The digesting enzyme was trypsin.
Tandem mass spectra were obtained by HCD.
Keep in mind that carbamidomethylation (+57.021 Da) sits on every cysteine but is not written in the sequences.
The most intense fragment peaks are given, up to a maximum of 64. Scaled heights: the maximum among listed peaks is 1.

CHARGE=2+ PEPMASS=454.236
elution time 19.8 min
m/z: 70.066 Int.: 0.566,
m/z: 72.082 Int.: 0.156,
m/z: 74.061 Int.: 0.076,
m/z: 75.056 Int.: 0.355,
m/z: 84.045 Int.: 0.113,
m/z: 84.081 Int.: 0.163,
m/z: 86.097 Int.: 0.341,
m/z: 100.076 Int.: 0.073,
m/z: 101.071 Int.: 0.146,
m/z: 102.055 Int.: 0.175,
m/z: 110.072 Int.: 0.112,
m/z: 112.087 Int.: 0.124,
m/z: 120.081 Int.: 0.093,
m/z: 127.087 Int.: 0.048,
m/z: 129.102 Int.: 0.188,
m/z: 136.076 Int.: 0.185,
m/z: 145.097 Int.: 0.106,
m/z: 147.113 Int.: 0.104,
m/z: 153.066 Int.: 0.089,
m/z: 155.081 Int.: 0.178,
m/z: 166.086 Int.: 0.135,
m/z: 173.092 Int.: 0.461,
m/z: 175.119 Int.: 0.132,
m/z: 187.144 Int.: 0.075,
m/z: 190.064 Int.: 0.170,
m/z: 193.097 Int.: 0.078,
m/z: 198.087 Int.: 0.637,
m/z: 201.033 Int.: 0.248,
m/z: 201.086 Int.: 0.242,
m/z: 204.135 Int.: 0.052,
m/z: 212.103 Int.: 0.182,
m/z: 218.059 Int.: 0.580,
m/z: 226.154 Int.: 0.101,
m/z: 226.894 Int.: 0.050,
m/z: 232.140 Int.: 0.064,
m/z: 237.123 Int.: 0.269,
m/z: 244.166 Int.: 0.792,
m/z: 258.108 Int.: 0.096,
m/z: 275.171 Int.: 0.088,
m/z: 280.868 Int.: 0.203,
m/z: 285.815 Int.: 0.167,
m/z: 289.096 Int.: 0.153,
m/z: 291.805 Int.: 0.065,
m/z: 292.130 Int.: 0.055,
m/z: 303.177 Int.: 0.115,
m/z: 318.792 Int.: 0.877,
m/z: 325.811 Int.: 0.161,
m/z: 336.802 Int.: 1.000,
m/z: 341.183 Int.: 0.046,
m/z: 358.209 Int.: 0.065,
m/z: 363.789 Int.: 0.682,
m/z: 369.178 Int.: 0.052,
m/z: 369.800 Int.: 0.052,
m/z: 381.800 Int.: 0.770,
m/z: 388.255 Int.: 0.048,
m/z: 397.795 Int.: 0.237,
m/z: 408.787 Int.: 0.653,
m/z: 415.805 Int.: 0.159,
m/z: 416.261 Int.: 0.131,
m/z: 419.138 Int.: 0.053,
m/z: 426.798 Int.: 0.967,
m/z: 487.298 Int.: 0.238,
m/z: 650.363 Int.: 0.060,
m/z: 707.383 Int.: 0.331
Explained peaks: y1 175.119; y2 232.140; y3 303.177; y4 416.261; y5 487.298; y6 650.363; y7 707.383; b2 201.086; b3 258.108; a2 173.092; imm. E-H2O 84.045; imm. L/I 86.097; imm. E 102.055; imm. R-NH3 112.087; imm. Y 136.076
First choice: AEGYALAGR
Probability: 99%
Mods: none
Explained intensity: 19%
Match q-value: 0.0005
Residues whose order the peaks leave open: A1-E2